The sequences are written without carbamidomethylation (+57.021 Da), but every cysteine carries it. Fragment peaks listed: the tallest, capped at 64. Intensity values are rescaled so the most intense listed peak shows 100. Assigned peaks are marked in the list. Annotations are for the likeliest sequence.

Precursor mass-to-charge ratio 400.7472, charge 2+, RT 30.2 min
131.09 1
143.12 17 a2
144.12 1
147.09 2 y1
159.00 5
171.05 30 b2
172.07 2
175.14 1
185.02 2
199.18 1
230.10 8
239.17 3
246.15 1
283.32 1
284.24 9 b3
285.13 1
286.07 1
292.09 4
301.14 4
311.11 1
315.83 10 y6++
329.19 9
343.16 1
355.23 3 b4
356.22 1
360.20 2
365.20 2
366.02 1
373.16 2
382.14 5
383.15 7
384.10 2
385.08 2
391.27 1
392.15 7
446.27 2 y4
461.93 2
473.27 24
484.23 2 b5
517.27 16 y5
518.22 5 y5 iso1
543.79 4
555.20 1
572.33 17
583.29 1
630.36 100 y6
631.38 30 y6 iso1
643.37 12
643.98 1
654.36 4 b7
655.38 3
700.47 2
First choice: AVIAEAVK
Estimated probability: 99%
Formula: C36H65N9O11 | Calculated mass: 799.4804 Da | Error: -0.6 ppm | Cleavages seen: 5 of 7 | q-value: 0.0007 | Taxon: Escherichia coli | Neutral mass: 799.480 Da | Cleavage: one end was not made by the enzyme | Residues the ladder does not order: A1-V2, A6-V7

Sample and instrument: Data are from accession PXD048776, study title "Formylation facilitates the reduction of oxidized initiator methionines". In terms of species, the sample is from Escherichia coli. Recorded for this sample: method: C18 nanoLC, Orbitrap Fusion Lumos, positive mode, DDA CID. The peptides result from digestion with trypsin. Fragmentation technique: CID. The fragment scans are low resolution (about ±0.5 m/z).